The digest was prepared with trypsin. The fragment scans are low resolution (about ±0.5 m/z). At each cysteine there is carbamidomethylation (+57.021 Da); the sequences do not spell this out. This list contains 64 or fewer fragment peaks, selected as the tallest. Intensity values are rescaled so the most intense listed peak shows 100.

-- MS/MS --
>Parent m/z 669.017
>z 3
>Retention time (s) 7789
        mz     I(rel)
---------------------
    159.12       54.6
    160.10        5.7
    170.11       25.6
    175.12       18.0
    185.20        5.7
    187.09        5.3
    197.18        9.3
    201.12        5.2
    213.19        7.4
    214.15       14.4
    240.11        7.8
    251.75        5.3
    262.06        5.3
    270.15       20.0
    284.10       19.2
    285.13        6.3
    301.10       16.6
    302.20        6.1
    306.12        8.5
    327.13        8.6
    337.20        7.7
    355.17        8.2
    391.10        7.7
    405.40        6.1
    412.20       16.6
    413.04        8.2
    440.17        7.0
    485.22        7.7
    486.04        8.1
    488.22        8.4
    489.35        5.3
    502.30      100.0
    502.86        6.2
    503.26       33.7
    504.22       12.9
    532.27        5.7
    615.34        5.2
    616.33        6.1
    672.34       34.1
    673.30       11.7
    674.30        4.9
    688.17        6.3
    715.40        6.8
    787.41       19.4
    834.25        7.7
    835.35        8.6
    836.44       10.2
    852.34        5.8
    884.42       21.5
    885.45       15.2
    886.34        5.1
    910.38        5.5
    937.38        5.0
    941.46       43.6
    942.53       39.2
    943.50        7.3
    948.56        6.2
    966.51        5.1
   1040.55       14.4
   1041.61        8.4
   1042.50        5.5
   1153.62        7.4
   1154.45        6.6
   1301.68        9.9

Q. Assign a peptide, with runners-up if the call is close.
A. WNFEKFLVGPDGIPVMR, 0.99

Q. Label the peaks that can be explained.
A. y1 175.12; y2 306.12; y4 502.30; y4^2+ 251.75; y5 615.34; y6 672.34; y7 787.41; y8 884.42; y9 941.46; y10 1040.55; y11 1153.62; y13^2+ 715.40; b2 301.10; b6 852.34; y4-NH3 485.22; b2-NH3 284.10; b6-NH3 835.35; imm(W) 159.12; y6 isotope 673.30; y8 isotope 885.45; y10 isotope 1041.61; y11 isotope 1154.45